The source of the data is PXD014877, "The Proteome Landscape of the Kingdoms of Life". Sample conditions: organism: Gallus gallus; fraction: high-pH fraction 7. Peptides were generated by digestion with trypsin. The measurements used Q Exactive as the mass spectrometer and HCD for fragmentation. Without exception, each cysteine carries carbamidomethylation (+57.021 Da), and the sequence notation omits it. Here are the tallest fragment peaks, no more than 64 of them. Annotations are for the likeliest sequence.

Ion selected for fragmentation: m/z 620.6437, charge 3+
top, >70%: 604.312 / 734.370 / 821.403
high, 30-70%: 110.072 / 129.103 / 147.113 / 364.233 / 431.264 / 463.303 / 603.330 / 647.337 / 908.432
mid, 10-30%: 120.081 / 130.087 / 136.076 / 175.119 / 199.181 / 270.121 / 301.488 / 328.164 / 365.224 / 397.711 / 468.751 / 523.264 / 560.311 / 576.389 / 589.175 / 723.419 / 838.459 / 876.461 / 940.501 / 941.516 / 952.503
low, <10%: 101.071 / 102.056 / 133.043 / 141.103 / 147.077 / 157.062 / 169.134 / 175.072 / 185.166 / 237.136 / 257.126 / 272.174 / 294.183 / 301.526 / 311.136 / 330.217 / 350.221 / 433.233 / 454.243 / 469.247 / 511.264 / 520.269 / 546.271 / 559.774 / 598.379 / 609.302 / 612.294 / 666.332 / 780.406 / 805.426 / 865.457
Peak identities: 102.056 imm. E | 110.072 imm. H | 129.103 y1-H2O | 130.087 y1-NH3 | 147.077 internal SS-CO | 147.113 y1 | 157.062 internal SS-H2O | 175.072 internal SS | 199.181 a2 | 237.136 internal HV | 350.221 internal IHV | 364.233 b3 | 431.264 y5 | 463.303 b4 | 511.264 b9-H2O(2+) | 520.269 b9(2+) | 560.311 y6 | 576.389 b5 | 647.337 y7 | 723.419 b6 | 734.370 y8 | 821.403 y9 | 838.459 b7 | 908.432 y10 | 952.503 b8
First choice: LIHVIM[+15.9949]DNSSSSEGGGLK
Reliability: very high
PTMs: oxidation on M6 | Formula: C77H130N22O29S | Monoisotopic mass: 1858.9095 Da | Precursor mass error: -0.1 ppm | Intensity explained: 56% | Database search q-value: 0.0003 | Species: Gallus gallus | Neutral mass: 1858.909 Da | Residues the ladder does not order: L1-H3, G14-L17